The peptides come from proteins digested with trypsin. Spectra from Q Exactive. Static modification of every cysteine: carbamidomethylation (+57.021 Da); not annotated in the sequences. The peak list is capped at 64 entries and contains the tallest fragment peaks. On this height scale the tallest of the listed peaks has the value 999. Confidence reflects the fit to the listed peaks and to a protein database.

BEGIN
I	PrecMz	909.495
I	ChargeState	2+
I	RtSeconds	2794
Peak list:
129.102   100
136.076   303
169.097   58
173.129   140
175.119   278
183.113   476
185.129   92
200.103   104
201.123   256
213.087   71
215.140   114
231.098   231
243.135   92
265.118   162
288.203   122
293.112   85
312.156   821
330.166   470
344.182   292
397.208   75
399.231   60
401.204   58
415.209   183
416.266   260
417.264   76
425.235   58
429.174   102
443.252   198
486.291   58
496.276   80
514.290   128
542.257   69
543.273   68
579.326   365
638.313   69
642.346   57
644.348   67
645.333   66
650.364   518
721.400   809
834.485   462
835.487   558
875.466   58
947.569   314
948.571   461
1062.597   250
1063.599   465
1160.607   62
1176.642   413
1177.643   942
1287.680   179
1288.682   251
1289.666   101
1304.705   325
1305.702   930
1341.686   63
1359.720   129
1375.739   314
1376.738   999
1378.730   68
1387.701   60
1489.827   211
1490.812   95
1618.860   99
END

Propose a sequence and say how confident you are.
VTELAQNDLLAAYQLR, probability 99%

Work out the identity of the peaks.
[(136.076, "immonium Y"), (173.129, "a2"), (175.119, "y1"), (183.113, "b2-H2O"), (185.129, "int(LA)"), (200.103, "int(AQ)"), (201.123, "b2"), (213.087, "int(TE-H2O)"), (215.140, "int(EL-CO)"), (231.098, "int(TE)"), (243.135, "int(EL)"), (288.203, "y2"), (312.156, "b3-H2O"), (330.166, "b3"), (344.182, "int(TEL)"), (416.266, "y3"), (425.235, "b4-H2O"), (429.174, "int(AQND)"), (443.252, "b4"), (486.291, "a5"), (496.276, "b5-H2O"), (514.290, "b5"), (579.326, "y4"), (642.346, "b6"), (650.364, "y5"), (721.400, "y6"), (834.485, "y7"), (947.569, "y8"), (1062.597, "y9"), (1176.642, "y10"), (1287.680, "y11-NH3"), (1288.682, "y11-NH3 13C"), (1304.705, "y11"), (1375.739, "y12")]